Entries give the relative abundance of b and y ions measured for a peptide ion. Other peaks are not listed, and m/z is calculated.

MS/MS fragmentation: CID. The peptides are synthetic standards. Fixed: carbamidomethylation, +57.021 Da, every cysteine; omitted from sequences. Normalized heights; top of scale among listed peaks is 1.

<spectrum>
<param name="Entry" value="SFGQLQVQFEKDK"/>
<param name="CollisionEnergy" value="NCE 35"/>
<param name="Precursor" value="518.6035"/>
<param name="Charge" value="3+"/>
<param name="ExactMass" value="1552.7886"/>
<mz_values>235.108 511.269 567.811 631.841 660.351 661.330 733.886</mz_values>
<intensity_values>0.060 0.010 0.040 0.030 1.000 0.120 0.020</intensity_values>
<label>"b2" "y8++" "y9++" "y10++" "y11++" "b6" "y12++"</label>
</spectrum>

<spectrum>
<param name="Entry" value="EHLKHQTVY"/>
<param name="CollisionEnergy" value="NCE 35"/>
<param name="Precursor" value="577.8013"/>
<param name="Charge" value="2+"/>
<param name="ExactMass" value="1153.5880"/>
<mz_values>182.081 267.109 281.150 380.193 437.730 487.264 508.288 510.256 513.280 645.347 647.315 773.405 775.410 874.453 888.494 973.521</mz_values>
<intensity_values>0.024 0.096 0.048 0.108 0.072 1.000 0.048 0.048 0.145 0.012 0.096 0.048 0.096 0.024 0.133 0.012</intensity_values>
<label>"y1" "b2" "y2" "b3" "b7++" "b8++" "b4" "y4" "y8++" "b5" "y5" "b6" "y6" "b7" "y7" "b8"</label>
</spectrum>

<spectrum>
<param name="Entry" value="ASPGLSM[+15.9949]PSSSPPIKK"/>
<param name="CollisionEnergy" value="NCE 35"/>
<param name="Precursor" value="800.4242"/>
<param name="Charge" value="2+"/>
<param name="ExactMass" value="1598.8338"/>
<mz_values>426.235 485.345 582.397 644.352 660.302 669.429 672.863 721.390 756.461 757.355 764.906 940.546 1018.451 1087.582 1174.614 1325.641</mz_values>
<intensity_values>0.020 0.010 0.080 0.010 0.050 0.030 0.010 1.000 0.040 0.020 0.040 0.180 0.030 0.030 0.060 0.020</intensity_values>
<label>"b5" "y4" "y5" "y12++" "b7" "y6" "y13++" "y14++" "y7" "b8" "y15++" "y9" "b11" "y10" "y11" "b14"</label>
</spectrum>

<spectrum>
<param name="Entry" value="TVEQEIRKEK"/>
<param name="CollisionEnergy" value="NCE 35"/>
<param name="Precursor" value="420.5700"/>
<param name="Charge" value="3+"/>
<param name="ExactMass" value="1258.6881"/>
<mz_values>201.123 337.221 465.772 530.293 579.828</mz_values>
<intensity_values>0.100 0.020 0.040 1.000 0.040</intensity_values>
<label>"b2" "y5++" "y7++" "y8++" "y9++"</label>
</spectrum>

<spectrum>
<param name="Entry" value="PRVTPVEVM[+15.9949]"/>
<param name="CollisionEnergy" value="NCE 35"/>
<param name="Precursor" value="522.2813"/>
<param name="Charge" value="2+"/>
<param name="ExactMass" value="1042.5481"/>
<mz_values>166.053 254.161 265.122 325.703 353.230 390.224 394.164 439.758 454.277 473.755 493.233 551.330 590.285 650.398 691.333 779.441 790.401 878.509 946.503</mz_values>
<intensity_values>0.430 0.050 0.580 0.040 0.050 0.210 0.130 0.300 0.550 0.240 0.130 0.030 0.470 0.470 0.050 1.000 0.040 1.000 0.010</intensity_values>
<label>"y1" "b2" "y2" "b6++" "b3" "b7++" "y3" "b8++" "b4" "y8++" "y4" "b5" "y5" "b6" "y6" "b7" "y7" "b8" "y8"</label>
</spectrum>

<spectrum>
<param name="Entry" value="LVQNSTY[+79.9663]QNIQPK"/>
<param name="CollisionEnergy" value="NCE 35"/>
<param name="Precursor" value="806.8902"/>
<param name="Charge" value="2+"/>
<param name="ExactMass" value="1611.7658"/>
<mz_values>244.166 341.218 372.224 455.261 485.308 536.247 542.293 579.763 599.351 636.785 643.341 700.814 727.410 750.348 886.371 970.439 1014.429 1071.487 1128.472 1158.519 1241.556 1272.562 1369.615</mz_values>
<intensity_values>0.260 0.160 0.410 0.170 0.050 0.020 0.110 0.010 0.200 0.020 0.060 1.000 0.260 0.060 0.110 0.370 0.090 0.490 0.060 0.500 0.650 0.540 0.780</intensity_values>
<label>"y2" "b3" "y3" "b4" "y4" "y8++" "b5" "y9++" "y5" "y10++" "b6" "y11++" "y6" "y12++" "b7" "y7" "b8" "y8" "b9" "y9" "b10" "y10" "b11"</label>
</spectrum>

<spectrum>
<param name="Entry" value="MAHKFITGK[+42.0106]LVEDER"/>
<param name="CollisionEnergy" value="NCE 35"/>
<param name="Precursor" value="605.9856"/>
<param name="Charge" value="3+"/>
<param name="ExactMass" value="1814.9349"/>
<mz_values>175.119 203.085 304.162 324.153 340.144 364.699 380.695 415.223 419.188 465.748 468.239 494.259 528.787 544.783 548.231 585.329 615.307 634.863 647.299 674.859 699.384 728.391 738.906 756.898 760.384 807.436 821.419 829.439 842.954 886.460 930.489 987.511 1056.566 1088.558 1169.650</mz_values>
<intensity_values>0.020 0.010 0.540 0.020 0.040 0.010 0.020 0.030 0.080 0.030 0.020 0.040 0.400 0.080 0.340 0.700 0.020 0.310 0.600 0.020 0.070 0.130 0.160 1.000 0.330 0.180 0.060 0.070 0.070 0.020 0.020 0.040 0.050 0.010 0.020</intensity_values>
<label>"y1" "b2" "y2" "y5++" "b3" "b6++" "y6++" "b7++" "y3" "y7++" "b4" "y8++" "b9++" "y9++" "y4" "b10++" "b5" "b11++" "y5" "y11++" "b12++" "b6" "y12++" "b13++" "y6" "y13++" "b14++" "b7" "y14++" "b8" "y7" "y8" "b9" "y9" "b10"</label>
</spectrum>

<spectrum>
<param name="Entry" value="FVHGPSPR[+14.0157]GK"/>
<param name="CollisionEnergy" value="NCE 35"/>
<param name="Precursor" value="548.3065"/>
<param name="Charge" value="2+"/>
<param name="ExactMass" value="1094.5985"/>
<mz_values>356.709 361.685 384.203 425.238 441.224 446.743 471.304 475.254 625.309 655.389 712.410 849.469</mz_values>
<intensity_values>0.030 0.110 0.260 1.000 0.120 0.020 0.030 0.070 0.010 0.300 0.500 0.040</intensity_values>
<label>"y7++" "b7++" "b3" "y8++" "b4" "b8++" "y4" "b9++" "b6" "y6" "y7" "y8"</label>
</spectrum>

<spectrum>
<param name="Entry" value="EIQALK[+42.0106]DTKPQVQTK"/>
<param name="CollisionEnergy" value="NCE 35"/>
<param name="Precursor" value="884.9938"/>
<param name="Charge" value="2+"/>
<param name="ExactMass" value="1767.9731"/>
<mz_values>371.193 376.219 442.230 475.287 555.314 603.346 607.841 664.383 697.388 699.901 700.399 725.419 763.930 811.941 820.473 828.494 840.446 929.541 941.494 1044.568 1069.589 1214.674 1294.700 1327.758 1393.769 1398.795 1521.827 1526.854 1622.875</mz_values>
<intensity_values>0.040 0.060 0.100 0.060 0.120 0.020 0.040 0.060 0.030 0.120 1.000 0.160 0.140 0.020 0.080 0.180 0.160 0.620 0.130 0.450 0.090 0.440 0.040 0.140 0.120 0.110 0.070 0.010 0.020</intensity_values>
<label>"b3" "y3" "b4" "y4" "b5" "y5" "y10++" "y11++" "b12++" "y12++" "y6" "b6" "y13++" "b14++" "y14++" "y7" "b7" "y8" "b8" "y9" "b9" "y10" "b11" "y11" "b12" "y12" "b13" "y13" "b14"</label>
</spectrum>

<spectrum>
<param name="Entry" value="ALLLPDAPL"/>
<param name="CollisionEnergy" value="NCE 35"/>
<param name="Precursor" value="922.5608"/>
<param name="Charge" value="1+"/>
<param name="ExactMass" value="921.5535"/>
<mz_values>298.213 300.192 411.297 508.349 512.271 623.376 625.356 694.413 738.440 791.466</mz_values>
<intensity_values>0.030 0.020 0.030 0.010 0.580 0.020 0.200 1.000 0.040 0.070</intensity_values>
<label>"b3" "y3" "b4" "b5" "y5" "b6" "y6" "b7" "y7" "b8"</label>
</spectrum>

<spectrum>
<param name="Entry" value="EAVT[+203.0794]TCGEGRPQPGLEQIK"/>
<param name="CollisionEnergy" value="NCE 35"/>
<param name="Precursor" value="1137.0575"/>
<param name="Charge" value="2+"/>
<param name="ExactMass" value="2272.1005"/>
<mz_values>388.255 505.287 517.298 611.849 630.382 632.777 687.404 704.881 784.456 793.859 835.420 878.912 912.515 943.433 987.483 1009.568 1051.425 1064.005 1072.536 1108.446 1165.669 1222.690 1264.547 1351.733 1408.754 1489.659 1568.785 1586.712 1643.733 1669.833 1756.817 1885.860 1973.960</mz_values>
<intensity_values>0.120 0.010 0.110 0.030 0.050 0.020 0.060 0.030 0.930 0.010 0.250 0.020 0.050 0.020 0.270 1.000 0.020 0.070 0.340 0.030 0.120 0.950 0.400 0.080 0.240 0.500 0.160 0.030 0.020 0.200 0.090 0.230 0.020</intensity_values>
<label>"y3" "y9++" "y4" "y11++" "y5" "b10++" "y6" "y13++" "y7" "b13++" "y15++" "b15++" "y8" "b16++" "y16++" "y9" "b8" "b18++" "y18++" "b9" "y10" "y11" "b10" "y12" "y13" "b12" "y14" "b13" "b14" "y15" "b15" "b16" "y16"</label>
</spectrum>